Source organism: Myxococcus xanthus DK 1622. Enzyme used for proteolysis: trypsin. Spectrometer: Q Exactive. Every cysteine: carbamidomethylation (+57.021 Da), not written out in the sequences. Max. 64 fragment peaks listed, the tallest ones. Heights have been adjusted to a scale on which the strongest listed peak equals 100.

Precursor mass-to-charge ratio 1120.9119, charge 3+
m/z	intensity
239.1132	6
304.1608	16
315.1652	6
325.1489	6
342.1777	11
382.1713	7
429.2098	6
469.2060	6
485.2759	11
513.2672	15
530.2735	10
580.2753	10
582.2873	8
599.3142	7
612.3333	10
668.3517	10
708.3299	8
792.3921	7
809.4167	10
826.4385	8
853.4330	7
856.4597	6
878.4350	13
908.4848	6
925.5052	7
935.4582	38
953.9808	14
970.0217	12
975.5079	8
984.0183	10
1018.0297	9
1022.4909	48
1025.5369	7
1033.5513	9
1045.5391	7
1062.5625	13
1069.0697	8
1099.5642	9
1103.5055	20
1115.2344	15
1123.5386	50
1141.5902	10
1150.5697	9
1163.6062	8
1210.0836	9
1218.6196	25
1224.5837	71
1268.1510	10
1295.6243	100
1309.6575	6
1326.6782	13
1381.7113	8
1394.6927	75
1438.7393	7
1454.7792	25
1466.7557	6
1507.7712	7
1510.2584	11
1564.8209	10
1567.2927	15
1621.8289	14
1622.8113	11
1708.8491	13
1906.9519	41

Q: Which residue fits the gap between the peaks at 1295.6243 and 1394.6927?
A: The match is valine (V): gap 99.0684, residue mass 99.0684.

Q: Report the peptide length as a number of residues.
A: It contains 32 residues.

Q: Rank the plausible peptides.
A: NLNSGLNLVHTYKPTSGGIVATTSGGLQFEER, confident, 99%

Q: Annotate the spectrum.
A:
* 304.1608 = y2 +ER
* 580.2753 = y4 +FE
* 708.3299 = y5 +Q
* 878.4350 = y7 +GL
* 935.4582 = y8 +G
* 1022.4909 = y9 +S
* 1123.5386 = y10 +T
* 1224.5837 = y11 +T
* 1295.6243 = y12 +A
* 1394.6927 = y13 +V
* 1507.7712 = y14 +I
* 1621.8289 = y16 +GG
* 1708.8491 = y17 +S
* 1906.9519 = y19 +PT
* 953.9808 = y19++
* 1018.0297 = y20++ +K
* 1099.5642 = y21++ +Y
* 1218.6196 = y23++ +HT
* 1268.1510 = y24++ +V
* 1381.7113 = y26++ +NL
* 1466.7557 = y28++ +GL
* 1510.2584 = y29++ +S
* 1567.2927 = y30++ +N
* 342.1777 = b3 +NLN
* 429.2098 = b4 +S
* 599.3142 = b6 +GL
* 826.4385 = b8 +NL
* 925.5052 = b9 +V
* 1062.5625 = b10 +H
* 1163.6062 = b11 +T
* 1326.6782 = b12 +Y
* 1454.7792 = b13 +K
* 984.0183 = b19++
* 1033.5513 = b20++ +V
* 1069.0697 = b21++ +A
* 1210.0836 = y23-NH3++
* 325.1489 = b3-NH3
* 469.2060 = b5-NH3
* 582.2873 = b6-NH3
* 809.4167 = b8-NH3
* 908.4848 = b9-NH3
* 1045.5391 = b10-NH3
* 1309.6575 = b12-NH3
* 975.5079 = b19-NH3++
* 1115.2344 = precursor-NH3+++
* 239.1132 = internal HT
* 315.1652 = internal LNS
* 513.2672 = internal PTSGGI
* 530.2735 = internal HTYK

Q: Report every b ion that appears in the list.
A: b3, b4, b6, b8, b9, b10, b11, b12, b13, b19, b20 and b21.

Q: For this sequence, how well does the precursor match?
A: theoretical_mz=1120.9109; error=+0.9 ppm.